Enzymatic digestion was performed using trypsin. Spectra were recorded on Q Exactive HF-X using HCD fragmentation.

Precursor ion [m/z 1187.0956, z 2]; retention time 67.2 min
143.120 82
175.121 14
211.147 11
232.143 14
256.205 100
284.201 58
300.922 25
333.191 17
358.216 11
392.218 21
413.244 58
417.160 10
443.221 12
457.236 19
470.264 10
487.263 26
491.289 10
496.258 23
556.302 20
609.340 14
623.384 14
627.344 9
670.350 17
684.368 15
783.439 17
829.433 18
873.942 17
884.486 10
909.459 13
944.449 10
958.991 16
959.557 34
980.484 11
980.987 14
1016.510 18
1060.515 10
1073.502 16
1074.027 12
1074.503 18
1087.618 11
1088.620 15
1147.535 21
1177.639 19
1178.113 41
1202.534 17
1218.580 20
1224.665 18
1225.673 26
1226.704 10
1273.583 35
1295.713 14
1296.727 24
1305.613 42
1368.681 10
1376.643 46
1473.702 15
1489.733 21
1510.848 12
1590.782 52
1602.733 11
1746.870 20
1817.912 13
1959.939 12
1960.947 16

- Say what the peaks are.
  y4: 392.218
y5 +V: 491.289
y10: 1060.515
y11 +S: 1147.535
y12 +A: 1218.580
y13 +S: 1305.613
y14 +A: 1376.643
y15 +L: 1489.733
y16 +T: 1590.782
y18 +GV: 1746.870
y18^2: 873.942
y19 +A: 1817.912
y19^2: 909.459
y20^2 +V: 958.991
y21^2 +D: 1016.510
y22^2 +D: 1074.027
b4: 457.236
b5 +V: 556.302
b6 +A: 627.344
b7 +G: 684.368
b8 +V: 783.439
b9 +T: 884.486
b6-H2O: 609.340
b14-H2O: 1295.713
prec-H2O^2: 1178.113
internal IDDV: 443.221

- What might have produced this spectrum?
  LIDDVAGVTLASASSHDTEVSGTK, probability 90%

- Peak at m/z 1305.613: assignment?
  Peak at m/z 1305.613, assigned y13: the last 13 residues (SASSHDTEVSGTK), charge 1+.

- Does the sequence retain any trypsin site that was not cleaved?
  Missed sites: 0.

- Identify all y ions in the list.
  y4, y5, y10, y11, y12, y13, y14, y15, y16, y18, y19, y20, y21 and y22.

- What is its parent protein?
  Large ribosomal subunit protein uL18 (rplR, A0AB35FZT6, Leuconostoc gelidum), residues 44 to 67 (not unique: other genes encoding it, 1).